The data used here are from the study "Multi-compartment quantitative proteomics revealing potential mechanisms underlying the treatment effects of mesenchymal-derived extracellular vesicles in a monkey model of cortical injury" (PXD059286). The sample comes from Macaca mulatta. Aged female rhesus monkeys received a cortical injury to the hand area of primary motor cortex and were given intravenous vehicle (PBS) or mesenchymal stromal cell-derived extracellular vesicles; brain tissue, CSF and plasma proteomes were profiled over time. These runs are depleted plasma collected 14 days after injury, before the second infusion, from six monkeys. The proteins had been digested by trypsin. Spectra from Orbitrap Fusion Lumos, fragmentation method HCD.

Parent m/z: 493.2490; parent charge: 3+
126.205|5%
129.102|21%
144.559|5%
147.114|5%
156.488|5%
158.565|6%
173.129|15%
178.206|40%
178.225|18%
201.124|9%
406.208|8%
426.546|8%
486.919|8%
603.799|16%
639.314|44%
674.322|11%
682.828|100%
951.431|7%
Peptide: ISAGAKADKDDC(cam)VK
Conf.: good
Modified residues: carbamidomethylation on C12 | Monoisotopic mass: 1476.7242 Da | Mass error: +0.6 ppm | Bonds covered: 5 of 13 | Source protein: Complement component C9 (C9, F7GRY2) | Position in protein: 396-409 | Organism: Macaca mulatta | Residues the ladder does not order: G4-D11, C12-V13
Interpreted peaks: [(682.828, "y13++"), (639.314, "y12++"), (129.102, "y1-H2O+"), (603.799, "y11++"), (173.129, "a2+"), (674.322, "y13-NH3++"), (201.124, "b2+"), (426.546, "y12+++"), (406.208, "y3+"), (147.114, "y1+")]